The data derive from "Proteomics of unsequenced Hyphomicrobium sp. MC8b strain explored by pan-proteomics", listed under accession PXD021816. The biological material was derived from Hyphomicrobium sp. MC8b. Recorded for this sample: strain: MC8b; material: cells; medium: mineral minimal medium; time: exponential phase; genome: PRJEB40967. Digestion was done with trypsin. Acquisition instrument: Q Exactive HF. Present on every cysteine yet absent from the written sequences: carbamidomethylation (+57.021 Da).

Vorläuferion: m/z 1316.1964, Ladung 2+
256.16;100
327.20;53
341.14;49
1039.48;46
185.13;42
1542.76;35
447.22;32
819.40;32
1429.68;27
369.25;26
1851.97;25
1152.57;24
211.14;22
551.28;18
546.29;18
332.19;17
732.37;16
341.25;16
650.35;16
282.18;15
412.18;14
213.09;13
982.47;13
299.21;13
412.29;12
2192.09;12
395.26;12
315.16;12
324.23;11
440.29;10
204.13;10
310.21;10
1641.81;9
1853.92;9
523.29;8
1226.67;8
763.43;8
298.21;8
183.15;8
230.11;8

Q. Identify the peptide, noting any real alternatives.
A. ALALAPDQPLVLNYLGYSWVDQGK, probability 0.99

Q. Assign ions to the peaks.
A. 183.15 (int PL-CO); 185.13 (b2+); 204.13 (y2+); 211.14 (int PL); 213.09 (int PD); 256.16 (b3+); 282.18 (int LAP); 298.21 (int LAL); 310.21 (int PLV); 315.16 (y3-NH3+); 327.20 (int VLN); 332.19 (y3+); 341.14 (int PDQ); 341.25 (a4+); 369.25 (b4+); 412.18 (int APDQ); 412.29 (a5+); 440.29 (b5+); 447.22 (y4+); 546.29 (y5+); 551.28 (int PDQPL); 650.35 (int PDQPLV); 732.37 (y6+); 819.40 (y7+); 982.47 (y8+); 1039.48 (y9+); 1152.57 (y10+); 1429.68 (y12+); 1542.76 (y13+); 1641.81 (y14+); 1851.97 (y16+); 2192.09 (y19+)

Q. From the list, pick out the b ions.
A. b2, b3, b4 and b5.

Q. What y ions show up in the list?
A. y2, y3, y4, y5, y6, y7, y8, y9, y10, y12, y13, y14, y16 and y19.

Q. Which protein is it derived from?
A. Tetratricopeptide repeat-containing protein (SAMN04488557_2848, A0A1I7NQG7, Hyphomicrobium facile), residues 444 to 467; the same sequence is also encoded elsewhere (other genes: 1).